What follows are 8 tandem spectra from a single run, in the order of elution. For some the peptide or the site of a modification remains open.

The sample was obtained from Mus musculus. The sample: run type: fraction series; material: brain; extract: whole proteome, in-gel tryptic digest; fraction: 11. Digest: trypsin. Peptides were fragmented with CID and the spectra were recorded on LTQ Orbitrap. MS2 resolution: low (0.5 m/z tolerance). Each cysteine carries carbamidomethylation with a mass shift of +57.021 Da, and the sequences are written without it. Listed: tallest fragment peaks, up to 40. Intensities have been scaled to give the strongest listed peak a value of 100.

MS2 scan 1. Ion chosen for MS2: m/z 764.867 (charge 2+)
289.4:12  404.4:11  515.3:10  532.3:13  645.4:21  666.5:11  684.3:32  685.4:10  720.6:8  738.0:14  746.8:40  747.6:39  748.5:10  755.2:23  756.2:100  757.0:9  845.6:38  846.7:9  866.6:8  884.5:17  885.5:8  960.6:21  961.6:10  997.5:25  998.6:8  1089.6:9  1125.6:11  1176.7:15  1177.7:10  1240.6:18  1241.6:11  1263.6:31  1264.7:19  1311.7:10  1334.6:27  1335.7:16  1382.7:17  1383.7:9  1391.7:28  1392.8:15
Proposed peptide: HGASSEDSLLQDAAK
P(correct): 99%
Modified residues: none
Elemental formula: C62H101N19O26
Theoretical neutral mass: 1527.7165 Da
Bond coverage: 13 of 14
Peptide ends: one end was not made by the enzyme
Marked peaks:
289.4:12 [y3]  404.4:11 [y4]  515.3:10 [y5-NH3]  532.3:13 [y5]  645.4:21 [y6]  666.5:11 [unknown]  684.3:32 [b7]  685.4:10 [b7 M+1]  720.6:8 [unknown]  738.0:14 [unknown]  746.8:40 [unknown]  747.6:39 [unknown]  748.5:10 [unknown]  755.2:23 [unknown]  756.2:100 [parent-H2O 2+]  757.0:9 [unknown]  845.6:38 [y8]  846.7:9 [y8 M+1]  866.6:8 [unknown]  884.5:17 [b9]  885.5:8 [b9 M+1]  960.6:21 [y9]  961.6:10 [y9 M+1]  997.5:25 [b10]  998.6:8 [b10 M+1]  1089.6:9 [y10]  1125.6:11 [b11]  1176.7:15 [y11]  1177.7:10 [y11 M+1]  1240.6:18 [b12]  1241.6:11 [b12 M+1]  1263.6:31 [y12]  1264.7:19 [y12 M+1]  1311.7:10 [b13]  1334.6:27 [y13]  1335.7:16 [y13 M+1]  1382.7:17 [b14]  1383.7:9 [b14 M+1]  1391.7:28 [y14]  1392.8:15 [y14 M+1]

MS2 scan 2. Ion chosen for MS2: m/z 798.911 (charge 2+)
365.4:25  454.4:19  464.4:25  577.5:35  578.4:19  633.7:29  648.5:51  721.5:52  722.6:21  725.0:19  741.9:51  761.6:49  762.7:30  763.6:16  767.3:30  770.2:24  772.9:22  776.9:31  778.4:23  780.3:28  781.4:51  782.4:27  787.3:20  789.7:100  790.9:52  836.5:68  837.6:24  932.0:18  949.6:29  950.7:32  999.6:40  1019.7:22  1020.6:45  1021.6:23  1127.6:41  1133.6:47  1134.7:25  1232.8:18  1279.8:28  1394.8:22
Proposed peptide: VGHAVLAIN[Deamidated]GMDVN[Deamidated]GK
P(correct): 70%
Other contenders: something else - 30%
Marked peaks:
365.4:25 [b4]  454.4:19 [unknown]  464.4:25 [b5]  577.5:35 [b6]  578.4:19 [unknown]  633.7:29 [unknown]  648.5:51 [b7]  721.5:52 [y7]  722.6:21 [y7 M+1]  725.0:19 [unknown]  741.9:51 [unknown]  761.6:49 [b8]  762.7:30 [b8 M+1]  763.6:16 [unknown]  767.3:30 [unknown]  770.2:24 [unknown]  772.9:22 [unknown]  776.9:31 [unknown]  778.4:23 [unknown]  780.3:28 [unknown]  781.4:51 [unknown]  782.4:27 [unknown]  787.3:20 [unknown]  789.7:100 [parent-H2O 2+]  790.9:52 [unknown]  836.5:68 [y8]  837.6:24 [y8 M+1]  932.0:18 [unknown]  949.6:29 [y9]  950.7:32 [unknown]  999.6:40 [unknown]  1019.7:22 [unknown]  1020.6:45 [y10]  1021.6:23 [y10 M+1]  1127.6:41 [unknown]  1133.6:47 [y11]  1134.7:25 [y11 M+1]  1232.8:18 [y12]  1279.8:28 [unknown]  1394.8:22 [unknown]

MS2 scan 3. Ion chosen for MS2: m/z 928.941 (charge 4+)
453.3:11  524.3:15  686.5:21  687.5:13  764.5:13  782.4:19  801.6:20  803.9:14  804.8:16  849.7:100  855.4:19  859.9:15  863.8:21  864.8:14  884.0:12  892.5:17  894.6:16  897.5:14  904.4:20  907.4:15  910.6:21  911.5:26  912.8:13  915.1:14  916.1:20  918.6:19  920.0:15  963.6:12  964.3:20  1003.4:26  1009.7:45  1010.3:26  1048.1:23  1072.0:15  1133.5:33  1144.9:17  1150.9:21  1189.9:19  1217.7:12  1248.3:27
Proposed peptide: VYYFNHITNASQWERPSGGSTVGGSSKN[Deamidated]GQGEPAK isolated at M+1
P(correct): 35%
Other contenders: VYYFNHITN[Deamidated]ASQWERPSGGSTVGGSSKN[Deamidated]GQGEPAK - 5%; VYYFN[Deamidated]HITNASQWERPSGGSTVGGSSKN[Deamidated]GQGEPAK - 5%; something else - 55%
Marked peaks (best match):
453.3:11 [unknown]  524.3:15 [unknown]  686.5:21 [y7]  687.5:13 [unknown]  764.5:13 [unknown]  782.4:19 [unknown]  801.6:20 [unknown]  803.9:14 [unknown]  804.8:16 [unknown]  849.7:100 [unknown]  855.4:19 [unknown]  859.9:15 [unknown]  863.8:21 [unknown]  864.8:14 [unknown]  884.0:12 [unknown]  892.5:17 [unknown]  894.6:16 [unknown]  897.5:14 [unknown]  904.4:20 [unknown]  907.4:15 [unknown]  910.6:21 [unknown]  911.5:26 [y9-H2O]  912.8:13 [unknown]  915.1:14 [unknown]  916.1:20 [unknown]  918.6:19 [unknown]  920.0:15 [unknown]  963.6:12 [y29 3+]  964.3:20 [unknown]  1003.4:26 [unknown]  1009.7:45 [b28 3+]  1010.3:26 [unknown]  1048.1:23 [unknown]  1072.0:15 [unknown]  1133.5:33 [b32 3+]  1144.9:17 [unknown]  1150.9:21 [y33 3+]  1189.9:19 [unknown]  1217.7:12 [y13]  1248.3:27 [b22 2+]

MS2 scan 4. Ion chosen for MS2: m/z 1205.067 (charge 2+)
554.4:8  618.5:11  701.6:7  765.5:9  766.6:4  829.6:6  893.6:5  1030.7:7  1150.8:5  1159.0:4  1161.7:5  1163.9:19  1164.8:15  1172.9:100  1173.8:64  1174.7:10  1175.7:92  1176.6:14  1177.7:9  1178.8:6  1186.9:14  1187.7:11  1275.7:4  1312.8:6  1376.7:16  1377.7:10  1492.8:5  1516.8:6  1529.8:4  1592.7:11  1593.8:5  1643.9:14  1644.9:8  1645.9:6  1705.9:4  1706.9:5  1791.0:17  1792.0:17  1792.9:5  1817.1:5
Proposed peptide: SICTLQITDTTGSHQFPAM[Oxidation]QR isolated at M+1
P(correct): 50%
Other contenders: SICTLQ[Deamidated]ITDTTGSHQFPAM[Oxidation]QR - 40%
The extra dalton could be deamidation or an isotope peak.
Marked peaks (best match):
554.4:8 [unknown]  618.5:11 [y5]  701.6:7 [unknown]  765.5:9 [y6]  766.6:4 [y6 M+1]  829.6:6 [unknown]  893.6:5 [y7]  1030.7:7 [y8]  1150.8:5 [unknown]  1159.0:4 [unknown]  1161.7:5 [unknown]  1163.9:19 [unknown]  1164.8:15 [unknown]  1172.9:100 [unknown]  1173.8:64 [unknown]  1174.7:10 [unknown]  1175.7:92 [unknown]  1176.6:14 [unknown]  1177.7:9 [unknown]  1178.8:6 [unknown]  1186.9:14 [unknown]  1187.7:11 [unknown]  1275.7:4 [y11]  1312.8:6 [unknown]  1376.7:16 [y12]  1377.7:10 [y12 M+1]  1492.8:5 [unknown]  1516.8:6 [unknown]  1529.8:4 [unknown]  1592.7:11 [y14]  1593.8:5 [y14 M+1]  1643.9:14 [b15]  1644.9:8 [b15 M+1]  1645.9:6 [unknown]  1705.9:4 [y15]  1706.9:5 [y15 M+1]  1791.0:17 [b16]  1792.0:17 [b16 M+1]  1792.9:5 [unknown]  1817.1:5 [y16-NH3]

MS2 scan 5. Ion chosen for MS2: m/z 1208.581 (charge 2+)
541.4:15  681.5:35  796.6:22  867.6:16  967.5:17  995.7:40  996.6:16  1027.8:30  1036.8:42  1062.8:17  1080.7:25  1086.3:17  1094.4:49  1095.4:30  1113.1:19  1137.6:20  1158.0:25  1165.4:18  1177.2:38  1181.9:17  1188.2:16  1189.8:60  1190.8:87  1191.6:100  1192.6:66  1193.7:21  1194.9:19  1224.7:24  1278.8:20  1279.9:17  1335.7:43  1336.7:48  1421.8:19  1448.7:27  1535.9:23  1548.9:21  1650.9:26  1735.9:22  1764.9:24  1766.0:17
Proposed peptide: LDDGHLN[Deamidated]NSLGSPVQADVYFPR isolated at M+1
P(correct): 70%
Other contenders: LDDGHLN[Deamidated]NSLGSPVQ[Deamidated]ADVYFPR - 15%; something else - 15%
The extra dalton could be deamidation or an isotope peak.
Marked peaks (best match):
541.4:15 [unknown]  681.5:35 [y5]  796.6:22 [y6]  867.6:16 [y7]  967.5:17 [b9]  995.7:40 [y8]  996.6:16 [y8 M+1]  1027.8:30 [y19-H2O 2+]  1036.8:42 [y19 2+]  1062.8:17 [b10-H2O]  1080.7:25 [b10]  1086.3:17 [unknown]  1094.4:49 [y20 2+ or y9]  1095.4:30 [unknown]  1113.1:19 [unknown]  1137.6:20 [b11]  1158.0:25 [unknown]  1165.4:18 [unknown]  1177.2:38 [unknown]  1181.9:17 [unknown]  1188.2:16 [unknown]  1189.8:60 [unknown]  1190.8:87 [unknown]  1191.6:100 [y10]  1192.6:66 [y10 M+1]  1193.7:21 [unknown]  1194.9:19 [unknown]  1224.7:24 [b12]  1278.8:20 [y11]  1279.9:17 [y11 M+1]  1335.7:43 [y12]  1336.7:48 [unknown]  1421.8:19 [unknown]  1448.7:27 [y13]  1535.9:23 [y14]  1548.9:21 [b15]  1650.9:26 [unknown]  1735.9:22 [unknown]  1764.9:24 [y16]  1766.0:17 [y16 M+1]

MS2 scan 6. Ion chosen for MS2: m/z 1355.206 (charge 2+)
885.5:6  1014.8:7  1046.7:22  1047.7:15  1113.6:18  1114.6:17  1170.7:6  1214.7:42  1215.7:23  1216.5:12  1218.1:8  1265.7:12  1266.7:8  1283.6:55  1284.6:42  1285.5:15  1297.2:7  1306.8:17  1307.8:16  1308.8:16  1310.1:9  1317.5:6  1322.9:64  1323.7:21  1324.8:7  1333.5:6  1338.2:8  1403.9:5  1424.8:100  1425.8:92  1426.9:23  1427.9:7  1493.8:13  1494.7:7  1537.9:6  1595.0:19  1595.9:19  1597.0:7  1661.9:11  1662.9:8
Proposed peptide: TPVAEEEEEVGIPIPAPGFLQVTER isolated at M+2
P(correct): 90%
Modified residues: none
Elemental formula: C121H191N29O41
Theoretical neutral mass: 2706.3752 Da
Bond coverage: 6 of 24
Marked peaks:
885.5:6 [b8]  1014.8:7 [unknown]  1046.7:22 [y9]  1047.7:15 [y9 M+1]  1113.6:18 [b10]  1114.6:17 [unknown]  1170.7:6 [b11]  1214.7:42 [y11]  1215.7:23 [y11 M+1]  1216.5:12 [unknown]  1218.1:8 [unknown]  1265.7:12 [b12-H2O]  1266.7:8 [b12-H2O M+1]  1283.6:55 [b12]  1284.6:42 [b12 M+1]  1285.5:15 [unknown]  1297.2:7 [unknown]  1306.8:17 [unknown]  1307.8:16 [unknown]  1308.8:16 [unknown]  1310.1:9 [unknown]  1317.5:6 [unknown]  1322.9:64 [unknown]  1323.7:21 [unknown]  1324.8:7 [unknown]  1333.5:6 [unknown]  1338.2:8 [unknown]  1403.9:5 [unknown]  1424.8:100 [y13]  1425.8:92 [y13 M+1]  1426.9:23 [unknown]  1427.9:7 [unknown]  1493.8:13 [b14]  1494.7:7 [b14 M+1]  1537.9:6 [y14]  1595.0:19 [y15]  1595.9:19 [y15 M+1]  1597.0:7 [unknown]  1661.9:11 [b16]  1662.9:8 [b16 M+1]

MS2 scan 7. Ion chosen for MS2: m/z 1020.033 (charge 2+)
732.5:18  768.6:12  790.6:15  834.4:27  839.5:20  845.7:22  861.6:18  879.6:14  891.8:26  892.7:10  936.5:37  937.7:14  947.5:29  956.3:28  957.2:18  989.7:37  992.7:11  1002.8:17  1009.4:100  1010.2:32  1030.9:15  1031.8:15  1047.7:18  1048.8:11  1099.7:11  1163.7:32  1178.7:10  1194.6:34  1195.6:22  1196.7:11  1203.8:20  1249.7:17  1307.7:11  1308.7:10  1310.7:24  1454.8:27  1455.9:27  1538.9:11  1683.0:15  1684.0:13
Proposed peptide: KEDLVFIFWAPENAPLK with a sodium ion in place of a proton (+21.982 Da) (unlocalised)
P(correct): 90%
Marked peaks:
732.5:18 [b6]  768.6:12 [unknown]  790.6:15 [y7]  834.4:27 [y14 2+]  839.5:20 [unknown]  845.7:22 [b7]  861.6:18 [y8]  879.6:14 [unknown]  891.8:26 [y15 2+]  892.7:10 [unknown]  936.5:37 [unknown]  937.7:14 [unknown]  947.5:29 [unknown]  956.3:28 [y16 2+]  957.2:18 [unknown]  989.7:37 [unknown]  992.7:11 [b8]  1002.8:17 [unknown]  1009.4:100 [unknown]  1010.2:32 [unknown]  1030.9:15 [unknown]  1031.8:15 [unknown]  1047.7:18 [y9]  1048.8:11 [y9 M+1]  1099.7:11 [unknown]  1163.7:32 [unknown]  1178.7:10 [b9]  1194.6:34 [y10]  1195.6:22 [y10 M+1]  1196.7:11 [unknown]  1203.8:20 [unknown]  1249.7:17 [b10]  1307.7:11 [y11]  1308.7:10 [y11 M+1]  1310.7:24 [unknown]  1454.8:27 [y12]  1455.9:27 [y12 M+1]  1538.9:11 [unknown]  1683.0:15 [b14]  1684.0:13 [b14 M+1]

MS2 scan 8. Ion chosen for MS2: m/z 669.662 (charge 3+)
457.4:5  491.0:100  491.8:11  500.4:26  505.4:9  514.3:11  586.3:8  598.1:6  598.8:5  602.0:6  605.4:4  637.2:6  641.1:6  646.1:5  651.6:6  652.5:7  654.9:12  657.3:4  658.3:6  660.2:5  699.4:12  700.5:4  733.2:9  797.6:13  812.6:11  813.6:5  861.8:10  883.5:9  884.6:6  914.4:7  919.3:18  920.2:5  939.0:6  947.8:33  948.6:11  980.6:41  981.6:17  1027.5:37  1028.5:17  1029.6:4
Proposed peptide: IGDQEFDSLPALLEFYK with a sodium ion in place of a proton (+21.982 Da) (unlocalised)
P(correct): 90%
Marked peaks:
457.4:5 [y3]  491.0:100 [y8 2+]  491.8:11 [unknown]  500.4:26 [unknown]  505.4:9 [b9-H2O 2+]  514.3:11 [b9 2+]  586.3:8 [y4]  598.1:6 [unknown]  598.8:5 [unknown]  602.0:6 [unknown]  605.4:4 [unknown]  637.2:6 [unknown]  641.1:6 [unknown]  646.1:5 [unknown]  651.6:6 [unknown]  652.5:7 [unknown]  654.9:12 [b12 2+]  657.3:4 [unknown]  658.3:6 [unknown]  660.2:5 [unknown]  699.4:12 [y5]  700.5:4 [y5 M+1]  733.2:9 [y12 2+]  797.6:13 [y13 2+]  812.6:11 [y6]  813.6:5 [y6 M+1]  861.8:10 [y14 2+]  883.5:9 [y7]  884.6:6 [y7 M+1]  914.4:7 [b8]  919.3:18 [y15 2+]  920.2:5 [unknown]  939.0:6 [unknown]  947.8:33 [y16 2+]  948.6:11 [unknown]  980.6:41 [y8]  981.6:17 [y8 M+1]  1027.5:37 [b9]  1028.5:17 [b9 M+1]  1029.6:4 [unknown]